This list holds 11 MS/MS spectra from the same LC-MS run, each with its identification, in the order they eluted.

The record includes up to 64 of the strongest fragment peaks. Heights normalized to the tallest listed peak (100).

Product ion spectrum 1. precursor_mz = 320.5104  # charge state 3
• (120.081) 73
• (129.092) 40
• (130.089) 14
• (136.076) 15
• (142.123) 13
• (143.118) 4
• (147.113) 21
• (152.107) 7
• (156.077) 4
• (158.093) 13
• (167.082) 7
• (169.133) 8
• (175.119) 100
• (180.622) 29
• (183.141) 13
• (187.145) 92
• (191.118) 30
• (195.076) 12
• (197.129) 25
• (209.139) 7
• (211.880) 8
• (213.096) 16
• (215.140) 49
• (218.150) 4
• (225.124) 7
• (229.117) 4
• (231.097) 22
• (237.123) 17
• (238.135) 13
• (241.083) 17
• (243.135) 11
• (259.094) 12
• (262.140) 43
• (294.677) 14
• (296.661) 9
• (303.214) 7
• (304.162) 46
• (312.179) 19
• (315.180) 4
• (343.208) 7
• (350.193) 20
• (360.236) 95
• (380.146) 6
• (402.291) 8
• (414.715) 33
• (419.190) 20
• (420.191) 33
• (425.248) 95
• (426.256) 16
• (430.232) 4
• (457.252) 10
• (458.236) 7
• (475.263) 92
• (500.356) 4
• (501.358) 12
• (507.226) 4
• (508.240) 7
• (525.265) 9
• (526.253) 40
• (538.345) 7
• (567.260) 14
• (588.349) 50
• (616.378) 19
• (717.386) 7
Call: IEEIDGKR
Confidence: 99%
Calculated monoisotopic mass: 958.5084 Da; Intensity explained: 38%; From protein: Leucine--tRNA ligase (leuS, Q57B80); Taxon: Brucella abortus
Identified fragments:
158.093 y1-NH3
175.119 y1
180.622 y3²⁺
215.140 a2
225.124 b2-H2O
238.135 y4²⁺
243.135 b2
294.677 y5²⁺
303.214 y2
343.208 y3-NH3
350.193 y6-H2O²⁺
360.236 y3
414.715 y7-H2O²⁺
457.252 y4-H2O
458.236 y4-NH3
475.263 y4
588.349 y5
717.386 y6

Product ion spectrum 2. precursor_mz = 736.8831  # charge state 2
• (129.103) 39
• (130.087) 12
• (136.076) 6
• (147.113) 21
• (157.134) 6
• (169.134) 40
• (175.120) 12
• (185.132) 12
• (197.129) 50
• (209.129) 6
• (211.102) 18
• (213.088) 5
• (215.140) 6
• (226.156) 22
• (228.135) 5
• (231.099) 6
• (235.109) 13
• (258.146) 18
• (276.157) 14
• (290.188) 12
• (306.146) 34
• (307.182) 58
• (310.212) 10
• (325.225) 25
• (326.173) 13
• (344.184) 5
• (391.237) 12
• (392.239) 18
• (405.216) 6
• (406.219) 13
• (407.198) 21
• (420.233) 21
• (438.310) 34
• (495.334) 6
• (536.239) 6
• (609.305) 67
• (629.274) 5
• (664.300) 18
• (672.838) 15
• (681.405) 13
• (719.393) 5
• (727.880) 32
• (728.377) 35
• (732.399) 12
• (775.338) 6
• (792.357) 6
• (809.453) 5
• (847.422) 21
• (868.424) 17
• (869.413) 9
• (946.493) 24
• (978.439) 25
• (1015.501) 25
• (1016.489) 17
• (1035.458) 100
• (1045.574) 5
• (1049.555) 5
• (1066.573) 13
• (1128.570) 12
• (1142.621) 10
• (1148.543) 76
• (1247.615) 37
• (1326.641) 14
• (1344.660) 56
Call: KPVIGWQQEMEK
Confidence: 99%
Calculated monoisotopic mass: 1471.7493 Da; Intensity explained: 59%; From protein: Hypothetical protease (BruAb2_0203, Q579N7); Taxon: Brucella abortus
Identified fragments:
129.103 y1-H2O
130.087 y1-NH3
147.113 y1
169.134 internal PV-CO
197.129 internal PV
209.129 b2-NH3
226.156 b2
258.146 y2-H2O
276.157 y2
310.212 internal PVI
325.225 b3
407.198 y3
438.310 b4
495.334 b5
536.239 y4
664.300 y5
672.838 y11²⁺
681.405 b6
727.880 parent-H2O²⁺
728.377 parent-NH3²⁺
775.338 y6-NH3
792.357 y6
978.439 y7
1035.458 y8
1049.555 b9-NH3
1066.573 b9
1148.543 y9
1247.615 y10
1344.660 y11

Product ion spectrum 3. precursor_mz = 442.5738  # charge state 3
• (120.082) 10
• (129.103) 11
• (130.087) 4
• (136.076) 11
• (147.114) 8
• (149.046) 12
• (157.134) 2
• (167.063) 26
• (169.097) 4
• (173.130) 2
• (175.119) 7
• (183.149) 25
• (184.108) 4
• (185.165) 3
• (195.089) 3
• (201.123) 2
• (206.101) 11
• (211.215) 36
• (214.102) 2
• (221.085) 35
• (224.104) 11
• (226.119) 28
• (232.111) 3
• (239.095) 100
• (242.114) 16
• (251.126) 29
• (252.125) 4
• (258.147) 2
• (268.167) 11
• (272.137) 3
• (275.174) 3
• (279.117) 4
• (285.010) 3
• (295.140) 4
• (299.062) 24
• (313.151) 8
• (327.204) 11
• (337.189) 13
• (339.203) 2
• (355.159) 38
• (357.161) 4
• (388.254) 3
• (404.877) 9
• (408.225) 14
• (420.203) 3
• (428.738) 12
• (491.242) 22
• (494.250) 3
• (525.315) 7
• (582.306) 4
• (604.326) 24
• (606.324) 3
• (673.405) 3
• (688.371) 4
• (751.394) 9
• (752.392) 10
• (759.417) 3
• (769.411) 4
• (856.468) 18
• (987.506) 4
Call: LPQMPAYHLQK
Confidence: 99%
Calculated monoisotopic mass: 1324.6962 Da; Intensity explained: 19%; From protein: AMP nucleosidase (amn, Q57EB7); Taxon: Brucella abortus
Identified fragments:
129.103 y1-H2O
130.087 y1-NH3
136.076 imm. Y
147.114 y1
183.149 a2
258.147 y2-NH3
275.174 y2
339.203 b3
388.254 y3
404.877 y10³⁺
428.738 y7²⁺
494.250 y8²⁺
525.315 y4
688.371 y5
759.417 y6
856.468 y7
987.506 y8

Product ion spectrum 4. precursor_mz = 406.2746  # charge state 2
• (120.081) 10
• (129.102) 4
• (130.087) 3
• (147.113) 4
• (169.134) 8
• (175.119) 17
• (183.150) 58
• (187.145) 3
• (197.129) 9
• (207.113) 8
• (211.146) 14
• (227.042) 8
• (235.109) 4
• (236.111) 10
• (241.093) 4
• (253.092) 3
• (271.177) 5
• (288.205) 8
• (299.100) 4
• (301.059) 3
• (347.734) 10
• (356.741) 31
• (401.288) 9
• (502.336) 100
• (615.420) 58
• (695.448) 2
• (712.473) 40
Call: VPITILR
Confidence: 99%
Calculated monoisotopic mass: 810.5327 Da; Intensity explained: 85%; From protein: Amino acid carrier family protein (BruAb2_0740, Q577P2); Taxon: Brucella abortus
Identified fragments:
169.134 a2
175.119 y1
183.150 internal PI-CO
197.129 b2
211.146 internal PI
271.177 y2-NH3
288.205 y2
347.734 y6-H2O²⁺
356.741 y6²⁺
401.288 y3
502.336 y4
615.420 y5
695.448 y6-NH3
712.473 y6

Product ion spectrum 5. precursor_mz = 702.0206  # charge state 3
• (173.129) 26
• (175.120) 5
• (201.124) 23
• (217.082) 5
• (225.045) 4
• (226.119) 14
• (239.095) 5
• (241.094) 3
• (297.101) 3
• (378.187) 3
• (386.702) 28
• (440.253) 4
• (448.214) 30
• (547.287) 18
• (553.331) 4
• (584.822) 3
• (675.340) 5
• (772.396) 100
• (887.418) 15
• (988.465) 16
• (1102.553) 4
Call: SLVGTIESSELTDPQVGSER
Confidence: 90%
Calculated monoisotopic mass: 2103.0332 Da; Intensity explained: 93%; From protein: Chaperonin, 33 kDa (BruAb1_0329, Q57F55); Taxon: Brucella abortus
Identified fragments:
173.129 a2
175.120 y1
201.124 b2
217.082 internal ES
226.119 internal PQ
378.187 y7-NH3²⁺
386.702 y7²⁺
440.253 b5-H2O
448.214 y4
547.287 y5
553.331 b6-H2O
675.340 y6
772.396 y7
887.418 y8
988.465 y9

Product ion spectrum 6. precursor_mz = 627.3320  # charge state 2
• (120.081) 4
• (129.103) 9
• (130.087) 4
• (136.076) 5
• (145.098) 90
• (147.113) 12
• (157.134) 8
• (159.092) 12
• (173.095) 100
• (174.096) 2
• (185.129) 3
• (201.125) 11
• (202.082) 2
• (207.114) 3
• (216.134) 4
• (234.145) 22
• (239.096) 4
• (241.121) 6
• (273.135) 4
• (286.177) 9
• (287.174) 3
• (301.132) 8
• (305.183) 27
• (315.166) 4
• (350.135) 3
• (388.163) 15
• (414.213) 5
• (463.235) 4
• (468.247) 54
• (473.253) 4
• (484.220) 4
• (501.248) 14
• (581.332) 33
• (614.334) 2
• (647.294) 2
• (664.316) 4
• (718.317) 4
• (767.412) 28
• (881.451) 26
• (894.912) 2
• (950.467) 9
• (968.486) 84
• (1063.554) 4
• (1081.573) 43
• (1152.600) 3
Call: TALSNWLYASK
Confidence: 99%
Calculated monoisotopic mass: 1252.6452 Da; Intensity explained: 92%; From protein: Glutamate--tRNA ligase 1 (gltX1, Q57DB3); Taxon: Brucella abortus
Identified fragments:
129.103 y1-H2O
130.087 y1-NH3
136.076 imm. Y
145.098 a2
147.113 y1
157.134 internal AL-CO
159.092 imm. W
173.095 b2
185.129 internal AL
201.125 internal LS
202.082 internal SN
216.134 y2-H2O
234.145 y2
273.135 internal NW-CO
286.177 b3
287.174 y3-H2O
301.132 internal NW
305.183 y3
315.166 internal LSN
388.163 internal SNW
414.213 internal NWL
463.235 internal WLY
468.247 y4
501.248 internal LSNW
581.332 y5
767.412 y6
881.451 y7
968.486 y8
1063.554 y9-H2O
1081.573 y9
1152.600 y10

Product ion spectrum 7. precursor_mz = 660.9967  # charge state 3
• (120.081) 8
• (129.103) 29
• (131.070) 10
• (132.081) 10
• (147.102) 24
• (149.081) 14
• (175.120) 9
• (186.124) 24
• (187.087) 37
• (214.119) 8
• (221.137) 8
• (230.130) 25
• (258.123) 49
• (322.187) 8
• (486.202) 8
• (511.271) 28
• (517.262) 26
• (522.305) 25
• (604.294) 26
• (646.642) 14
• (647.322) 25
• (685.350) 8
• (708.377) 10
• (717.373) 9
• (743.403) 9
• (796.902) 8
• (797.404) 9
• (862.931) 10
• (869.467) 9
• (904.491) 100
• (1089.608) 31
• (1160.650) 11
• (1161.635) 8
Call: AWMETAMAGKPVADYLAR
Confidence: 90%
Calculated monoisotopic mass: 1979.9597 Da; Intensity explained: 47%; From protein: Uncharacterized protein (BruAb1_2084, Q57AF1); Taxon: Brucella abortus
Identified fragments:
175.120 y1
186.124 internal GK
230.130 a2
258.123 b2
522.305 y4
708.377 y6
796.902 y15²⁺
797.404 y15²⁺ M+1
904.491 y8
1089.608 y10
1160.650 y11

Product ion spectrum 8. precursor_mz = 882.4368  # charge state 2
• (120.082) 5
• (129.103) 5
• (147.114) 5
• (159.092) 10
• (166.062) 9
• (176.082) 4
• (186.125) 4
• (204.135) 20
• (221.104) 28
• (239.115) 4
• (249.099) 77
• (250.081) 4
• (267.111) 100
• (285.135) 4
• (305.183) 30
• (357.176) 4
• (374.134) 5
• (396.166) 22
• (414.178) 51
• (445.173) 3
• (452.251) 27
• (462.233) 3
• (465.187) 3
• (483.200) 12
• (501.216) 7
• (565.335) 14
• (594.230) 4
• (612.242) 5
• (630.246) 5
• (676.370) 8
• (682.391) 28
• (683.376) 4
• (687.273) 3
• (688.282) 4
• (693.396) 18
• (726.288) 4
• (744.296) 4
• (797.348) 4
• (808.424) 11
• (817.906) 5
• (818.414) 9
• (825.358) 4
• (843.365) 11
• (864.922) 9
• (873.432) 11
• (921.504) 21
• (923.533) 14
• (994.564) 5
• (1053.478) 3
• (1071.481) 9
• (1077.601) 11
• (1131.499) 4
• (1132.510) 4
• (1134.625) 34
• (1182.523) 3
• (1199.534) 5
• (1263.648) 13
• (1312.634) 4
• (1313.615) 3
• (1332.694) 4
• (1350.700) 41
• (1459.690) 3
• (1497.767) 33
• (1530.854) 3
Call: EHFSEGGVLDQLFTGK
Confidence: 99%
Calculated monoisotopic mass: 1762.8526 Da; Intensity explained: 81%; From protein: Hypothetical sulfate ABC transporter, sulfate-binding protein (BruAb1_1330, Q57CH1); Taxon: Brucella abortus
Identified fragments:
120.082 imm. F
129.103 y1-H2O
147.114 y1
186.125 y2-H2O
204.135 y2
239.115 a2
249.099 b2-H2O
267.111 b2
285.135 internal HF
305.183 y3
357.176 internal LDQ
396.166 b3-H2O
414.178 b3
452.251 y4
483.200 b4-H2O
501.216 b4
565.335 y5
612.242 b5-H2O
630.246 b5
676.370 y6-NH3
687.273 b6
693.396 y6
726.288 b7-H2O
744.296 b7
808.424 y7
817.906 y15²⁺
818.414 y15²⁺ M+1
825.358 b8-H2O
843.365 b8
873.432 parent-H2O²⁺
921.504 y8
1053.478 b10-H2O
1071.481 b10
1077.601 y10
1134.625 y11
1182.523 b11-NH3
1199.534 b11
1263.648 y12
1312.634 b12
1332.694 y13-H2O
1350.700 y13
1459.690 b13
1497.767 y14

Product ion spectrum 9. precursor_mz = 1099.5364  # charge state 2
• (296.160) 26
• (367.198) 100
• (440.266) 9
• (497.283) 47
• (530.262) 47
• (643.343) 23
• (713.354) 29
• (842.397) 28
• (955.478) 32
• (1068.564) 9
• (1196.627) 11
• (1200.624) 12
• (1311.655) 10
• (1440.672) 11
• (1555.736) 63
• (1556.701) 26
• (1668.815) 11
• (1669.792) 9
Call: [Gln->pyro-Glu]-QALAYIDEDQLLESEGPAPR
Confidence: 99%
Calculated monoisotopic mass: 2197.0539 Da; Intensity explained: 90%; From protein: Protein-L-isoaspartate O-methyltransferase (BruAb1_0953, Q57DG9); Taxon: Brucella abortus
Identified fragments:
296.160 b3
367.198 b4
440.266 y4
497.283 y5
530.262 b5
643.343 b6
713.354 y7
842.397 y8
955.478 y9
1068.564 y10
1196.627 y11
1311.655 y12
1440.672 y13
1555.736 y14
1668.815 y15

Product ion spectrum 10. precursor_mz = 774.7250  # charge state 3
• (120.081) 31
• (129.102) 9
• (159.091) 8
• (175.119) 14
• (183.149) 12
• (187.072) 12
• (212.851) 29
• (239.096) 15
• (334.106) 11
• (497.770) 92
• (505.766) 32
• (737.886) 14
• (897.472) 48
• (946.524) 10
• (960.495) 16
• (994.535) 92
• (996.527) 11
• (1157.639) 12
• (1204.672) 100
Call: GEM[Oxidation]FGPGNAQLPLPPMLMIHR
Confidence: 90%
Calculated monoisotopic mass: 2321.1483 Da; Intensity explained: 70%; From protein: 3-hydroxydecanoyl-[acyl-carrier-protein] dehydratase (fabA, Q57A93); Taxon: Brucella abortus
Identified fragments:
120.081 imm. F
175.119 y1
187.072 b2
334.106 b3
497.770 y8²⁺
897.472 y7
994.535 y8
1204.672 y10

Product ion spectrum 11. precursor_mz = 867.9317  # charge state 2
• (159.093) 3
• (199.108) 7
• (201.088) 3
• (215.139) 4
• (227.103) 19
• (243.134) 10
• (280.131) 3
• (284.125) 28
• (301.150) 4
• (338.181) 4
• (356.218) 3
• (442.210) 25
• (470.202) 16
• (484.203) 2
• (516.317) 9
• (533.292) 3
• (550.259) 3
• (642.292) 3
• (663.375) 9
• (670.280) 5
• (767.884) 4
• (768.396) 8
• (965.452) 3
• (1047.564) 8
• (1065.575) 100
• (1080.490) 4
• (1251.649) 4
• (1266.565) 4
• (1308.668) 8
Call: IELLWDAC[Carbamidomethyl]ALPDYR
Confidence: 90%
Calculated monoisotopic mass: 1733.8447 Da; Intensity explained: 12%; From protein: ATP-dependent helicase (BruAb1_1754, Q57BB2); Taxon: Brucella abortus
Identified fragments:
159.093 imm. W
215.139 a2
243.134 b2
338.181 y2
356.218 b3
550.259 y4
965.452 y8
1080.490 y9
1266.565 y10
Apparently also in the isolation window: EAPEGWPTGFFGLGAAK (2+), giving b2 201.088, b5 484.203, y6 516.317, b6 670.280, y11 1065.575, y12 1251.649, y13 1308.668

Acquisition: Sample source (organism): Brucella abortus. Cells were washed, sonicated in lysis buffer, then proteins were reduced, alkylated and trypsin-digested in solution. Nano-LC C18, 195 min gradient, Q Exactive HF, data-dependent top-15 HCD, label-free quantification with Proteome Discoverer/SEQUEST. Digestion of the proteins employed trypsin.